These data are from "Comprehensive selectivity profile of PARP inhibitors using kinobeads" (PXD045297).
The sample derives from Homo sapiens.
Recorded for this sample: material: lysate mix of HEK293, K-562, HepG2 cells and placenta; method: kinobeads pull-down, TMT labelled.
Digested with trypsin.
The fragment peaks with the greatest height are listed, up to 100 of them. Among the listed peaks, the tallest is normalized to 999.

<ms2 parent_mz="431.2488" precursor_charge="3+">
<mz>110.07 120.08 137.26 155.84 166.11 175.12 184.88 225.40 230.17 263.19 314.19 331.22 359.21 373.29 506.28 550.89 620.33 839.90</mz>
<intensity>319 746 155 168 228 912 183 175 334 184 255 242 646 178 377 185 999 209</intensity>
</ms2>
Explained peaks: 175.12 y1, 331.22 y2, 166.11 y2^2, 359.21 b1, 506.28 b2, 620.33 b3, 314.19 y2-NH3, 120.08 immonium F, 230.17 tag ion
Likeliest peptide: [TMT6plex]-EFNLIDRR (very strong, 98%)
Molecular formula: C54[13C]4H95N16[15N]O16 | Mass error: -0.1 ppm | Share of listed intensity explained: 73% | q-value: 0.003 | Neutral mass: 1290.725 Da | Termini: one end was not made by the enzyme | Order not fixed by the main ion series: L4-D6